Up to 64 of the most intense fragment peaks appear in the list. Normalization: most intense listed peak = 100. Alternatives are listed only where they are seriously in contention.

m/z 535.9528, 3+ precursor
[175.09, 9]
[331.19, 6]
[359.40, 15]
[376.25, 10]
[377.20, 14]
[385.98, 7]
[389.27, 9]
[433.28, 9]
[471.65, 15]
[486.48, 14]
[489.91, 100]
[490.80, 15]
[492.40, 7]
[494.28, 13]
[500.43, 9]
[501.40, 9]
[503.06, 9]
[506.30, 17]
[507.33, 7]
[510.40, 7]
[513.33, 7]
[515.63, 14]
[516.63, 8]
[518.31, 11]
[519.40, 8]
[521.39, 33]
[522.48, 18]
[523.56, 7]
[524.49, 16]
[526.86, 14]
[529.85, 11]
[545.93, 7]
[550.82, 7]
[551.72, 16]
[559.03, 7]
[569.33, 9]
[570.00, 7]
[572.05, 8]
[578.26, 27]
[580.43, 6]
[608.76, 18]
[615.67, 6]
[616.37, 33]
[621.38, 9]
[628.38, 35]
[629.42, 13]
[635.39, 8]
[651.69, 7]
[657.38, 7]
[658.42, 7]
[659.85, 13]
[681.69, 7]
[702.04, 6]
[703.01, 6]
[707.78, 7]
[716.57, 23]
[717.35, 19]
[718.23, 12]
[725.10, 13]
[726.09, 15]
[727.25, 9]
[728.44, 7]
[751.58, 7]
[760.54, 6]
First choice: [+229.1629]-QLGEANEEFALR
Confidence: good
Formula: C67[13C]4H113N18[15N]O23 | Explained intensity: 16% | Backbone bonds with an ion: 6 of 11 | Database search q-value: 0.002 | Protein match: Lipid droplet-regulating VLDL assembly factor AUP1 (AUP1, Q9Y679) | Residues: 232-243 | Species: Homo sapiens | Precursor neutral mass: 1604.837 Da | Residues whose order the peaks leave open: Q1-E4, A5-E7
What each peak is:
[175.09, 9] "y1"
[331.19, 6] "?"
[359.40, 15] "y3"
[376.25, 10] "?"
[377.20, 14] "?"
[385.98, 7] "?"
[389.27, 9] "?"
[433.28, 9] "?"
[471.65, 15] "?"
[486.48, 14] "b7++"
[489.91, 100] "?"
[490.80, 15] "?"
[492.40, 7] "?"
[494.28, 13] "?"
[500.43, 9] "a3"
[501.40, 9] "?"
[503.06, 9] "?"
[506.30, 17] "y4"
[507.33, 7] "y4 M+1"
[510.40, 7] "b3-H2O"
[513.33, 7] "?"
[515.63, 14] "?"
[516.63, 8] "?"
[518.31, 11] "?"
[519.40, 8] "?"
[521.39, 33] "?"
[522.48, 18] "?"
[523.56, 7] "?"
[524.49, 16] "?"
[526.86, 14] "?"
[529.85, 11] "?"
[545.93, 7] "?"
[550.82, 7] "?"
[551.72, 16] "?"
[559.03, 7] "?"
[569.33, 9] "?"
[570.00, 7] "?"
[572.05, 8] "?"
[578.26, 27] "?"
[580.43, 6] "?"
[608.76, 18] "?"
[615.67, 6] "?"
[616.37, 33] "?"
[621.38, 9] "?"
[628.38, 35] "?"
[629.42, 13] "?"
[635.39, 8] "y5"
[651.69, 7] "?"
[657.38, 7] "b4"
[658.42, 7] "?"
[659.85, 13] "b10++"
[681.69, 7] "?"
[702.04, 6] "?"
[703.01, 6] "?"
[707.78, 7] "?"
[716.57, 23] "b11++"
[717.35, 19] "?"
[718.23, 12] "?"
[725.10, 13] "?"
[726.09, 15] "?"
[727.25, 9] "?"
[728.44, 7] "?"
[751.58, 7] "?"
[760.54, 6] "?"

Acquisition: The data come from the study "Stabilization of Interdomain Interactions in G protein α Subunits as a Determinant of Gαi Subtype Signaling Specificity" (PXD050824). The sample derives from Homo sapiens. Digest: trypsin. These are CID spectra acquired on Orbitrap Fusion. Fragment masses are of low resolution, good to about 0.5 m/z.